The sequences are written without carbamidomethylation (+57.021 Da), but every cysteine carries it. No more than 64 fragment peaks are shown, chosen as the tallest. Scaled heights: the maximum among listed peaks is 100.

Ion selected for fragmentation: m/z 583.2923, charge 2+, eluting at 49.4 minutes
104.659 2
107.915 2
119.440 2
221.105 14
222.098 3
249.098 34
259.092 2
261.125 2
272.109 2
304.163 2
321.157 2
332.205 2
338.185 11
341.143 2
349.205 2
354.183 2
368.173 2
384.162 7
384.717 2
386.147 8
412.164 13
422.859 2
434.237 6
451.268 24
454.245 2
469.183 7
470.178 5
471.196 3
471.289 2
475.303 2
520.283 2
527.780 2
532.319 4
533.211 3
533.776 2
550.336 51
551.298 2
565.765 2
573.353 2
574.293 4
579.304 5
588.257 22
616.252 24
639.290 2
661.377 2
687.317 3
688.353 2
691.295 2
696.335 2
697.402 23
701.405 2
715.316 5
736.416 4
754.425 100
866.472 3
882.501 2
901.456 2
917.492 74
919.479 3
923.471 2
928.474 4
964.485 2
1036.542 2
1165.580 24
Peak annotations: 754.425: y6, 917.492: y7, 550.336: y4, 249.098: b2, 616.252: b5, 451.268: y3, 1165.580: parent, 697.402: y5, 588.257: a5, 221.105: a2, 412.164: b3, 338.185: y2, 469.183: b4, 384.162: a3, 434.237: y3-NH3, 715.316: b6, 574.293: parent-H2O^2, 349.205: y5^2, 321.157: y2-NH3, 527.780: y8^2
Sequence: [Gln->pyro-Glu]-QHYGFVLYR (99%)
Formula: C57H76N14O13; Calculated monoisotopic mass: 1164.5716 Da; Intensity explained: 81%; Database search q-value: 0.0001; Protein match: Beta-galactosidase (GLB1, P16278); Location: 411-419; Protein's organism: Homo sapiens; Observed mass: 1164.570 Da; Order not shown by the fragments: Y8-R9

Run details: Sample from Homo sapiens. Recorded for this sample: strain: FreeStyle 293-F; material: cells; treatment: vehicle (DMSO); time: 10 min. Proteins were cut into peptides with trypsin.